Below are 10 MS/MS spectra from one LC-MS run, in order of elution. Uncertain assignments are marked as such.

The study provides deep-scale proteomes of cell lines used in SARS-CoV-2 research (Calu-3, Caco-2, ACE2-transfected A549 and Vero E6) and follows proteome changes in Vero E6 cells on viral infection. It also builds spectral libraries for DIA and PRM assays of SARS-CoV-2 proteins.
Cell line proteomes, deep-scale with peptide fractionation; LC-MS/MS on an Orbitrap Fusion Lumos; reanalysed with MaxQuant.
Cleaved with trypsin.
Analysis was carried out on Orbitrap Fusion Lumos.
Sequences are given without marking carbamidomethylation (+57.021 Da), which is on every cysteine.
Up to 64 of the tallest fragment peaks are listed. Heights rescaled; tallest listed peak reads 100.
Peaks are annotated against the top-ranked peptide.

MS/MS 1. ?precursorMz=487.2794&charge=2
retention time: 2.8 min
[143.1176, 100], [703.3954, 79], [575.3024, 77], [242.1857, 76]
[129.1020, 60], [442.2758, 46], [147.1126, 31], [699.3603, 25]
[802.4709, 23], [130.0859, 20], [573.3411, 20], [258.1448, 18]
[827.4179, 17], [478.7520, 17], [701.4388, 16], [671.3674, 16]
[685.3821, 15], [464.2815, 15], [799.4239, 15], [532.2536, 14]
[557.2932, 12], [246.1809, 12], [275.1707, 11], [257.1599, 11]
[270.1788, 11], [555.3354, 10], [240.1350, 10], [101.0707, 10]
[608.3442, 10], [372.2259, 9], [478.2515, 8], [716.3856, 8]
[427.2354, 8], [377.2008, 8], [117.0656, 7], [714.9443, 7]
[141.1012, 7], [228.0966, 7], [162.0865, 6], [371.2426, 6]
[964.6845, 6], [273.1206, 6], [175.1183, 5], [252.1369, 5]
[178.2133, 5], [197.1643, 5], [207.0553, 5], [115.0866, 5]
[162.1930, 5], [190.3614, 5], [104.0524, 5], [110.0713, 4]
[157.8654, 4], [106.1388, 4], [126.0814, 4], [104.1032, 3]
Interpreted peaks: no assignments
Peptide: none found

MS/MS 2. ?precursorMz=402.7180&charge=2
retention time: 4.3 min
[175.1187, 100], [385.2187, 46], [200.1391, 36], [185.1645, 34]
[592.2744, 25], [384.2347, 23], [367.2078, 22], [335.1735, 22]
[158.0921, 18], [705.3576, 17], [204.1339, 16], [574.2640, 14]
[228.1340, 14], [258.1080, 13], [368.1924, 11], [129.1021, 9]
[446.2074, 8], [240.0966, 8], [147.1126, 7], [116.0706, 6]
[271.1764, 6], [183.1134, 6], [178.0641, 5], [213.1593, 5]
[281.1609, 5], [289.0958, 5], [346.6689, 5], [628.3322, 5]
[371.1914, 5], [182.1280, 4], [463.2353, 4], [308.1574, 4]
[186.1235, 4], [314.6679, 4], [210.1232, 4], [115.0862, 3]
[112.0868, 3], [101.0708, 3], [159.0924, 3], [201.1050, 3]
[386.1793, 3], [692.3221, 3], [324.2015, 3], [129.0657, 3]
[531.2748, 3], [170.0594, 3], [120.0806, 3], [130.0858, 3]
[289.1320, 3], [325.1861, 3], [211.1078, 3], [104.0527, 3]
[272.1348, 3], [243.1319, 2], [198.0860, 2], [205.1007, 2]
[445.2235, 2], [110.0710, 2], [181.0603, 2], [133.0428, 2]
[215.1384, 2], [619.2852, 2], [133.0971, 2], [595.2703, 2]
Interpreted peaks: no assignments
Peptide: unknown

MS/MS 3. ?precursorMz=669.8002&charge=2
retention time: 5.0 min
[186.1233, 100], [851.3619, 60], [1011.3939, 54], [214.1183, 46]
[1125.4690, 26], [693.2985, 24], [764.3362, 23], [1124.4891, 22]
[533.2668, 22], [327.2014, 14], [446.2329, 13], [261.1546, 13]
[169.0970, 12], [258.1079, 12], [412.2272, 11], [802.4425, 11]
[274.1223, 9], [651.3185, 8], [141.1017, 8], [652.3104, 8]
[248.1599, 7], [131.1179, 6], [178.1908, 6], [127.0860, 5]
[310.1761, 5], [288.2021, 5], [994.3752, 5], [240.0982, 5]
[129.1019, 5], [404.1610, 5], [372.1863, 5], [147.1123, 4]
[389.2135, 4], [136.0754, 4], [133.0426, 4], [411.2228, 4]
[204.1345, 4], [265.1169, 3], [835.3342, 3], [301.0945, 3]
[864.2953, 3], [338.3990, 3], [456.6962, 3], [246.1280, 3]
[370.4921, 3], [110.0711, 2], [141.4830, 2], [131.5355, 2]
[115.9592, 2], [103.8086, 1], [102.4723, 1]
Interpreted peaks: no assignments
Peptide: unidentified

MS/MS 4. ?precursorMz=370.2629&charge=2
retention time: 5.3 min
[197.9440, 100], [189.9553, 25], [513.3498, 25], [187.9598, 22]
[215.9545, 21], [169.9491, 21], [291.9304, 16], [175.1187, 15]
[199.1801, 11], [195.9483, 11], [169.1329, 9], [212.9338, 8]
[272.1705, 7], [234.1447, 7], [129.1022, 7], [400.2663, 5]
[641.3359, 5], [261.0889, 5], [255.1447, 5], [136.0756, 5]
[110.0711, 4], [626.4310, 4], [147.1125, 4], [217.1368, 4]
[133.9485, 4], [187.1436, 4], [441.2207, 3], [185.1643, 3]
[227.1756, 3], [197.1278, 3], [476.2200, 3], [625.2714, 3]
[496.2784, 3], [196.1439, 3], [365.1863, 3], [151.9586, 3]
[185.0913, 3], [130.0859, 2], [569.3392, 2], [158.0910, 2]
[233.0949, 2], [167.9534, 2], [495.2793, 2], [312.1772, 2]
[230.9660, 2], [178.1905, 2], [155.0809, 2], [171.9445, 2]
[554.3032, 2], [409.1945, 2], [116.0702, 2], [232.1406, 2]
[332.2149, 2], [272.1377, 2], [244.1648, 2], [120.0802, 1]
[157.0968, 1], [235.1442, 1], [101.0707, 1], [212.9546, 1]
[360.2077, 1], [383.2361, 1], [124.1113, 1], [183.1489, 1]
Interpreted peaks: no assignments
Peptide: none found

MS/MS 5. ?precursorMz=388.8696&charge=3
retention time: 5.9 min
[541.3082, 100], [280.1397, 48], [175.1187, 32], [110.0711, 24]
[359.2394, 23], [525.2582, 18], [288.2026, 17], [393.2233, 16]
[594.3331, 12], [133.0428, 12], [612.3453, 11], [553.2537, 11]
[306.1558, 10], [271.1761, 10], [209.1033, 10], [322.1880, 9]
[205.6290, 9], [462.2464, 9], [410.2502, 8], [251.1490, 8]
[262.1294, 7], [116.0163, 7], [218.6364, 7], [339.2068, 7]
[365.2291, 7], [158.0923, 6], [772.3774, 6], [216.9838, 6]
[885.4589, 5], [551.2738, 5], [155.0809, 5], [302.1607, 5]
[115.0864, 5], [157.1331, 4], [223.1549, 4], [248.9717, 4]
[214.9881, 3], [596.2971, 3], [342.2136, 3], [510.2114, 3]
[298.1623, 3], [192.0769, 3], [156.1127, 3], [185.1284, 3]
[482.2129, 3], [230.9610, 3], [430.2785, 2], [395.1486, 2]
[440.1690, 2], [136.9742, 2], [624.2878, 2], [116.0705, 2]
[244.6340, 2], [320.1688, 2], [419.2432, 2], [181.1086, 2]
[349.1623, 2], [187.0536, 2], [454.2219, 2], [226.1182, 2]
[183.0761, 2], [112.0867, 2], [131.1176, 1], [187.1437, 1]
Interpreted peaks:
175.12  y1
322.19  y2
393.22  y3
553.25  y4
612.35  b5
772.38  b6
158.09  y1-NH3
594.33  b5-H2O
298.16  b5-NH3++
112.09  imm R-NH3
133.04  imm C(cam)
Peptide: RLIDNCAFR (0.70) or other (0.30)

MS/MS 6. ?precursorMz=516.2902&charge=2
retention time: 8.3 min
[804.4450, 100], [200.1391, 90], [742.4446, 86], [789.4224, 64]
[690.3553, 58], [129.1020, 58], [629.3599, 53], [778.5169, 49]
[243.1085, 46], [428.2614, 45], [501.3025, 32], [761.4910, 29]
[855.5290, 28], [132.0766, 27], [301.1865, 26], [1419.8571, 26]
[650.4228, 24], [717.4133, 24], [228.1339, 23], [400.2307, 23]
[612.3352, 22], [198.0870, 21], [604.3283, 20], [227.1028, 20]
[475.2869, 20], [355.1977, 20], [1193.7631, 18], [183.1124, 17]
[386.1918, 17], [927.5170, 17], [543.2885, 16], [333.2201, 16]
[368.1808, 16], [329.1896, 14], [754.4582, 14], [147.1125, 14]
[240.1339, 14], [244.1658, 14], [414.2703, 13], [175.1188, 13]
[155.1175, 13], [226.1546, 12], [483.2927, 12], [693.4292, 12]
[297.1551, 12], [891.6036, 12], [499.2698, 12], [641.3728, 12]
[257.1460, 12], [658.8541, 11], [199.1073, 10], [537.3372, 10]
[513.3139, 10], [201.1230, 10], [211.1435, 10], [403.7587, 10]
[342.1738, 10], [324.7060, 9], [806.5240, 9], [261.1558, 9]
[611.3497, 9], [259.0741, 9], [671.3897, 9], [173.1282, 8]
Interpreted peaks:
147.11  y1
475.29  y4
604.33  y5
717.41  y6
804.45  y7
228.13  b2
129.10  y1-H2O
297.16  b3-H2O
200.14  a2
Peptide: NLSLESQIK (0.90)
Calculated monoisotopic mass: 1030.5659 Da
Stretches of unproven order: N1-L2, S6-I8
Likely co-fragmented peptide: KPEKPLILQSLGPK, 3+, precursor 516.66. Ions: b2 226.15, y2 244.17, y3 301.19, b3 355.20, y4 414.27, b4 483.29, y5 501.30, y6 629.36, b6 693.43, y7 742.44, y8 855.53, y11 1193.76, y13 1419.86

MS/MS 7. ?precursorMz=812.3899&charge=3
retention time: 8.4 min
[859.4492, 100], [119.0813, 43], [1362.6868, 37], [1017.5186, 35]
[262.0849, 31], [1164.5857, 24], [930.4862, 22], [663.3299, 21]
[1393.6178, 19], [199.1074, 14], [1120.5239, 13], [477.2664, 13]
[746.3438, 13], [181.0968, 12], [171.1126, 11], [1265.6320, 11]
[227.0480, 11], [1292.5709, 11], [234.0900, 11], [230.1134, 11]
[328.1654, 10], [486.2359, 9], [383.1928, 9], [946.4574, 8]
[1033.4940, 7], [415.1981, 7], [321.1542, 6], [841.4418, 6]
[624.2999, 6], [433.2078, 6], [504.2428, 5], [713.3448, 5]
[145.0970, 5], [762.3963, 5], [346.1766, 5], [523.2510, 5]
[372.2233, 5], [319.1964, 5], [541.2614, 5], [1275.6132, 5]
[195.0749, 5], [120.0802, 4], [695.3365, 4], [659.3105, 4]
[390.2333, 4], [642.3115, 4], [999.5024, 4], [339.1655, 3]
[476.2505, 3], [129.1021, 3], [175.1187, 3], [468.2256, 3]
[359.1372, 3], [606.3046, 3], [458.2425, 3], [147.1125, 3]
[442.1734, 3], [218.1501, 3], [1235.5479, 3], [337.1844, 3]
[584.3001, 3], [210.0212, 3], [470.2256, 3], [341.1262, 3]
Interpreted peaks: no assignments
Peptide: no peptide assigned

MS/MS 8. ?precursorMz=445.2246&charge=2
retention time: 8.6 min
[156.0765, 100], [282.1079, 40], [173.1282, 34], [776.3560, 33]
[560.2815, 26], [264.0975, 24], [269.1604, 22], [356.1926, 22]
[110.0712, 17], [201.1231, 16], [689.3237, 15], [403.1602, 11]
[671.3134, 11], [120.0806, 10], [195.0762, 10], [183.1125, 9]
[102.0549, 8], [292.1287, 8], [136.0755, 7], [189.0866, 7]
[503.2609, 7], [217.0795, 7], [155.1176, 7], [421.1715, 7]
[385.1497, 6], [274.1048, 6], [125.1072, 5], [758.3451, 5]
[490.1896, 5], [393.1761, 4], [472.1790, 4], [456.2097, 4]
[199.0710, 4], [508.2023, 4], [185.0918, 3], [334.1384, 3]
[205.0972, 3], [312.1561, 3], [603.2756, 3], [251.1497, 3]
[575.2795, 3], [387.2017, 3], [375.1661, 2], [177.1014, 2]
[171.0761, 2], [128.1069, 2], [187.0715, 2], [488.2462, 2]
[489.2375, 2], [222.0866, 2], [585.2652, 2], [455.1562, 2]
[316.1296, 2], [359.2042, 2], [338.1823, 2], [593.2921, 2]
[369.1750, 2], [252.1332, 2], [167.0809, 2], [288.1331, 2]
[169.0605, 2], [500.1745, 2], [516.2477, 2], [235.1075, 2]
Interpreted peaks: no assignments
Peptide: unassigned

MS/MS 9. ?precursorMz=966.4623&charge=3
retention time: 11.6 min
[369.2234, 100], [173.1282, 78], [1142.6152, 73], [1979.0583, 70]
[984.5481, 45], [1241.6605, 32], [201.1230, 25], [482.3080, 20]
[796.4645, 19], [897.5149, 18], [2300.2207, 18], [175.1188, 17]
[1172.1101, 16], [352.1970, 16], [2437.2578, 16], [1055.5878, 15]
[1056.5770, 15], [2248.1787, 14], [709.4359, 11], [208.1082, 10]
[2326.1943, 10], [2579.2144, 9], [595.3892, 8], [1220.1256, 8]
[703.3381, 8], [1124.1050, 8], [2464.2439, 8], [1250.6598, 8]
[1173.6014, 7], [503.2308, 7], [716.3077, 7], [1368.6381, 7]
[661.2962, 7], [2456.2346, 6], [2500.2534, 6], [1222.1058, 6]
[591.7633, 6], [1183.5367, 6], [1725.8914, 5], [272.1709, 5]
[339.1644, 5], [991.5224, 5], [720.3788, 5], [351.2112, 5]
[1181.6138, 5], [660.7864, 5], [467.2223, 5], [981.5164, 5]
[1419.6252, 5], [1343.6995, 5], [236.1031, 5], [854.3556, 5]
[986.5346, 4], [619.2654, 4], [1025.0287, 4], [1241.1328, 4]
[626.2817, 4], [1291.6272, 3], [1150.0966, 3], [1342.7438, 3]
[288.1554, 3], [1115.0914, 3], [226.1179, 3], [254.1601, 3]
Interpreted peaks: no assignments
Peptide: no confident match

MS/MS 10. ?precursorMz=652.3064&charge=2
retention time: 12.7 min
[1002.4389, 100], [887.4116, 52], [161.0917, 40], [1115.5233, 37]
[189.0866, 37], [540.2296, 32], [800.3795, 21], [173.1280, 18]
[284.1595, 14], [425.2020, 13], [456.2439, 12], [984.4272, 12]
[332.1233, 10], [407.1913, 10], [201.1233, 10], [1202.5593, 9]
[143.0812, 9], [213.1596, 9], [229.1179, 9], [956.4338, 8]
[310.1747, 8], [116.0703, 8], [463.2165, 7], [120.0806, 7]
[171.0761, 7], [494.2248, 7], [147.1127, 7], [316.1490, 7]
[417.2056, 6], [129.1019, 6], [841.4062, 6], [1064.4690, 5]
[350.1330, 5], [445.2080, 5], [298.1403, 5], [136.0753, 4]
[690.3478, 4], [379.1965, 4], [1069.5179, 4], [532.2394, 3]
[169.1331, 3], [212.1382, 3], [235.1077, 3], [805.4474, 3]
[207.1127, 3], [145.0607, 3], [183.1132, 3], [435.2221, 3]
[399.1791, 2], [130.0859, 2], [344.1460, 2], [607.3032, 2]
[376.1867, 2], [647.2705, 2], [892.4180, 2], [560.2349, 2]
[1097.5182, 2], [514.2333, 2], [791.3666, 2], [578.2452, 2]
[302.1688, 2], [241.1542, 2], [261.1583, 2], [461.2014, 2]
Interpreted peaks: no assignments
Peptide: unknown